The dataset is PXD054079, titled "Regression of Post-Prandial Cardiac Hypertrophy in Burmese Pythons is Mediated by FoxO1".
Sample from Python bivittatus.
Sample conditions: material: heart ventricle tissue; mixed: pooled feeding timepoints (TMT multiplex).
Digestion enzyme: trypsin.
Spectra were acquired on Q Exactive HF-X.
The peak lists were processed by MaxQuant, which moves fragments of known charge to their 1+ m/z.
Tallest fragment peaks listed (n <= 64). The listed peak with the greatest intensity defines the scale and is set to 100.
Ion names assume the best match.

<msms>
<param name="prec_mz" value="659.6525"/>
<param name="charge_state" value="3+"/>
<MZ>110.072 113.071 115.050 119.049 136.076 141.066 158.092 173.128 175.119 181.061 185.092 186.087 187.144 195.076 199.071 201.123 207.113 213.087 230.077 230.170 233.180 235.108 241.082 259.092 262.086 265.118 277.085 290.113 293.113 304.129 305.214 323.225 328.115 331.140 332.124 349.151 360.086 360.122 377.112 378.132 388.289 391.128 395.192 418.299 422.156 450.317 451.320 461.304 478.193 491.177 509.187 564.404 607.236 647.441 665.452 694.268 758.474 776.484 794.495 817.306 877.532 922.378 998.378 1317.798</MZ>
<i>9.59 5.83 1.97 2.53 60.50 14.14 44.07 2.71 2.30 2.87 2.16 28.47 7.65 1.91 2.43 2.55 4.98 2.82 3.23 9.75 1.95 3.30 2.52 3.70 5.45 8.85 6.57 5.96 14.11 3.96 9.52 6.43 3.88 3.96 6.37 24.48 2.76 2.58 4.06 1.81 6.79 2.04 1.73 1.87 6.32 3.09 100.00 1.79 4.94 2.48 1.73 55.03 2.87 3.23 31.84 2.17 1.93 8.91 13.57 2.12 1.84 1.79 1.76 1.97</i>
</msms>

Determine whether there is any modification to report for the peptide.
Yes, the following: oxidation on M10 and a TMTpro tag on K14.

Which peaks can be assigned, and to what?
y1 +K(tmtpro) 451.320 | y2 +L 564.404 | y3 +T 665.452 | y4 +E 794.495 | b2 +NA 186.087 | b3 +Y 349.151 | b4 +E 478.193 | b5 +E 607.236 | b6 +S 694.268 | b8 +LD 922.378 | y3-18 647.441 | y4-18 776.484 | y5-64 877.532 | b3-18 331.140 | b3-17 332.124 | a2 158.092 | internal SL-28 173.128 | internal SL 201.123 | internal AY-28 207.113 | internal DN 230.077 | internal AY 235.108 | internal EE-18 241.082 | internal EE 259.092 | internal NM(ox) 262.086 | internal YE-28 265.118 | internal M(ox)E 277.085 | internal YE 293.113 | internal M(ox)ET-18 360.122 | internal DNM(ox) 377.112 | internal M(ox)ET 378.132 | internal NM(ox)E 391.128 | internal YEE 422.156 | internal YEES 509.187 | imm(Y) 136.076 | cleaved tag 305.214

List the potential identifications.
1. NAYEESLDNM(ox)ETLK(tmtpro) - 99%